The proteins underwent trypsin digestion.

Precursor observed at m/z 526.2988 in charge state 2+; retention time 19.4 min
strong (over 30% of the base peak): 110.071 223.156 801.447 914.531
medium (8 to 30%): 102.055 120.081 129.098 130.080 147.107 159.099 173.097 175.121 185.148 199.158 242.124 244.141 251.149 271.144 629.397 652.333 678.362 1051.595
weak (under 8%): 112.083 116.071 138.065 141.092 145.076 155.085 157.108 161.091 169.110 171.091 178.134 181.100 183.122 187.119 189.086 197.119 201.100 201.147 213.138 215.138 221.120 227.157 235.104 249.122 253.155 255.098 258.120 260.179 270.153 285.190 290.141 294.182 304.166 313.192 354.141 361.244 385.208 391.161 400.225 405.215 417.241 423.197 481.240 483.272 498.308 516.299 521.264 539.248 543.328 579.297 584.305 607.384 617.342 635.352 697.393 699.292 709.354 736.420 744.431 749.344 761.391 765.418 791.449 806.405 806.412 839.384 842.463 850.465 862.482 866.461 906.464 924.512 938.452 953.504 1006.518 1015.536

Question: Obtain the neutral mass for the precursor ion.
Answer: From (m/z − 1.00728) × 2 we get 1050.583 Da.

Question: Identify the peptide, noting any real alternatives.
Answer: HIGDLVLER
Match probability: 99%
Competing matches: none found

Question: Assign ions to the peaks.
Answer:
- y7, 801.447
- H immonium, 110.071
- a2, 223.156
- y8, 914.531
- p, 1051.595
- y5, 629.397
- b2, 251.149
- y1, 175.121
- E immonium, 102.055
- y1-H2O, 157.108
- y6, 744.431
- y4-H2O, 498.308
- b6, 635.352
- y3-NH3, 400.225
- int GDLV, 385.208
- b4, 423.197
- y3, 417.241
- b6-H2O, 617.342
- y2, 304.166

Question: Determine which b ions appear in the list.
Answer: b2, b4 and b6.